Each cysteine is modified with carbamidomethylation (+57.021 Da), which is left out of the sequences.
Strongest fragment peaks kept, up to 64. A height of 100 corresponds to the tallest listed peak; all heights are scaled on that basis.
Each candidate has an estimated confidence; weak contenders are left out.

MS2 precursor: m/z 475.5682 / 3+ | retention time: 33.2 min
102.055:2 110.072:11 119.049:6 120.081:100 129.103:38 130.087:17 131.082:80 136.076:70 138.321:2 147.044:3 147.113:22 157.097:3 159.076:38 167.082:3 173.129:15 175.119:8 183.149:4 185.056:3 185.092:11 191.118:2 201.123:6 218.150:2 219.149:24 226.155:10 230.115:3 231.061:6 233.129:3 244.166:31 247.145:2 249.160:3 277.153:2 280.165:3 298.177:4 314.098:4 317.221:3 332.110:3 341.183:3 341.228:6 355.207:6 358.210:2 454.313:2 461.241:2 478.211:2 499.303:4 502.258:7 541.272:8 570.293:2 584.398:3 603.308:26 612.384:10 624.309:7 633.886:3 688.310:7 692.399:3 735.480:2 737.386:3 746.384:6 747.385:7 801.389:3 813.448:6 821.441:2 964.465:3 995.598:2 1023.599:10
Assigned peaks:
147.113: y1
218.150: y2
355.207: y3
541.272: y5
688.310: y6
801.389: y7
964.465: y8
461.241: b4
624.309: b5
737.386: b6
129.103: y1-H2O
130.087: y1-NH3
201.123: y2-NH3
233.129: a2
280.165: internal PSI-H2O
298.177: internal PSI
102.055: E immonium
110.072: H immonium
136.076: Y immonium
Candidate: YPSIYLM(+15.99)GEHAK (prob. 99%)
Mods: oxidation on M7
Calculated mass: 1423.6806 Da
Share of listed intensity explained: 31%
Cleavages seen: 7 of 11
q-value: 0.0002
Measured neutral mass: 1423.683 Da
Order taken from the database: Y1-I4, G8-E9
Looks chimeric with: SAAIRIPITGSNPK/3 at m/z 475.61, with b2 159.076, b3 230.115, y2 244.166, y3 358.210, b5 499.303, y6 603.308, b6 612.384, y8 813.448

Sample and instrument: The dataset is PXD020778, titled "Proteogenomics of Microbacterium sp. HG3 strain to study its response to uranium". This one is from Microbacterium sp. Recorded for this sample: strain: HG3. Proteins were cut into peptides with trypsin. Data acquired on Q Exactive HF.